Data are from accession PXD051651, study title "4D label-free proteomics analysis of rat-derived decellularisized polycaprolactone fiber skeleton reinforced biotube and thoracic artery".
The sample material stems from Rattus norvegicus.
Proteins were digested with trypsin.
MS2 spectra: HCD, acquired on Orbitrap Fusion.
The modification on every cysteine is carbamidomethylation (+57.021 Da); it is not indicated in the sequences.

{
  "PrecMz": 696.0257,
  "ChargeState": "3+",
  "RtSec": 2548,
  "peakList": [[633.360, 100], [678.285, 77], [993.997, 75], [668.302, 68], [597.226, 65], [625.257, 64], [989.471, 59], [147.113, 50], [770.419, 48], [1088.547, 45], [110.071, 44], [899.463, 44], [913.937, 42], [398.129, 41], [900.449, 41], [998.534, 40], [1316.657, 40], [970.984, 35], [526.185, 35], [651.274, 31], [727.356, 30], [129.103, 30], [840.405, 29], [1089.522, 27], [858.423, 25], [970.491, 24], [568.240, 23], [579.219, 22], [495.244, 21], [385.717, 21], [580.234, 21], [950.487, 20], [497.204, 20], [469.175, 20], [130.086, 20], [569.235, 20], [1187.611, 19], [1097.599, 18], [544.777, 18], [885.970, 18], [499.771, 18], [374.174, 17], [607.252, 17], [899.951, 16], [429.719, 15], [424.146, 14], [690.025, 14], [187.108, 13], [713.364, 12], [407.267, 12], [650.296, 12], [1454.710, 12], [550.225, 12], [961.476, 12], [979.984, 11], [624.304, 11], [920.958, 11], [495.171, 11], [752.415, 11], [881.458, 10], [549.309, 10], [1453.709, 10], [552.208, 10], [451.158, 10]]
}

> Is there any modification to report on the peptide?
Nope.

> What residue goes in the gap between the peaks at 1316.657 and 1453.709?
Measured gap 137.052 versus residue mass 137.059: a match to histidine (H).

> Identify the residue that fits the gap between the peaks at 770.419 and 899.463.
Gap of 129.044 observed, consistent with residue mass 129.043 for glutamate (E).

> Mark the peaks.
110.071 immonium H; 129.103 y1-H2O; 130.086 y1-NH3; 147.113 y1; 187.108 b2; 374.174 PEF internal; 385.717 y6++; 407.267 y3; 429.719 b8++; 495.244 b9++; 499.771 y8++; 544.777 b10++; 549.309 y9++; 633.360 y5; 690.025 precursor-H2O+++; 727.356 b13++; 752.415 y6-H2O; 770.419 y6; 840.405 b15++; 858.423 b8; 881.458 y7-H2O; 885.970 y15++; 899.463 y7; 913.937 b16++; 950.487 y16++; 961.476 b17-H2O++; 970.491 b17++; 970.984 b17++ M+1; 989.471 b9; 993.997 y17++; 998.534 y8; 1088.547 b10; 1097.599 y9; 1187.611 b11; 1316.657 b12; 1453.709 b13; 1454.710 b13 M+1

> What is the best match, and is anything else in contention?
VSETRPSTMVVEHPEFLK
Confidence in the match: near certain, 99%

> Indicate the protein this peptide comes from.
Gelsolin (Gsn, Q68FP1), residues 42 to 59.

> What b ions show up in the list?
b2, b8, b9, b10, b11, b12, b13, b15, b16 and b17.

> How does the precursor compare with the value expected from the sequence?
Calculation gives m/z 696.0261, hence an error of -0.6 ppm.

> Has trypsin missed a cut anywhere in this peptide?
It has none.